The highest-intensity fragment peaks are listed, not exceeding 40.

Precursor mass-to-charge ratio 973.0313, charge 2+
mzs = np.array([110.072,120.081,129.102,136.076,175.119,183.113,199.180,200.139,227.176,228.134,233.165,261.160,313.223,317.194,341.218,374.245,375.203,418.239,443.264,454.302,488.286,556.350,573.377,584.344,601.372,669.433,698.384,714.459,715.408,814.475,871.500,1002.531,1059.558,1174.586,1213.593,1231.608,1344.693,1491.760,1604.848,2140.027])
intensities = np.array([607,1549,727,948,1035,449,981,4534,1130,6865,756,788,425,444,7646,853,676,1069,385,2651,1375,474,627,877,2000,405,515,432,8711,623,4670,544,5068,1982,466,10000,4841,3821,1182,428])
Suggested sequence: NIILFLGDGMGVPTVTAAR
Chance of being right: 99%
Theoretical neutral mass: 1944.0503 Da
Error: -1.1 ppm
Backbone bonds with an ion: 14 of 18
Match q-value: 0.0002
Precursor neutral mass: 1944.048 Da
Residues whose order the peaks leave open: N1-I2, P13-V15
Assigned peaks:
- y(13), 1231.608
- y(7), 715.408
- b(3), 341.218
- b(2), 228.134
- y(11), 1059.558
- y(14), 1344.693
- y(9), 871.500
- a(2), 200.139
- y(15), 1491.760
- b(4), 454.302
- b(5), 601.372
- y(12), 1174.586
- Imm-F, 120.081
- y(16), 1604.848
- internal II, 227.176
- y(4), 418.239
- y(1), 175.119
- internal II-CO, 199.180
- b(5)-NH3, 584.344
- internal ILF, 374.245
- internal LF, 261.160
- internal LF-CO, 233.165
- a(5), 573.377
- y(8), 814.475
- y(10), 1002.531
- y(7)-NH3, 698.384
- y(13)-H2O, 1213.593
- y(3), 317.194
- b(6), 714.459
- a(3), 313.223

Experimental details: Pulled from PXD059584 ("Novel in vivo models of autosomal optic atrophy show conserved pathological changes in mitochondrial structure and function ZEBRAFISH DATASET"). The sample derives from Danio rerio. Recorded for this sample: material: larval heads. Cleaved with trypsin. Mass spectrometer: Q Exactive. Peaks come from MaxQuant's processed lists, in which most multiply charged fragments are given as 1+.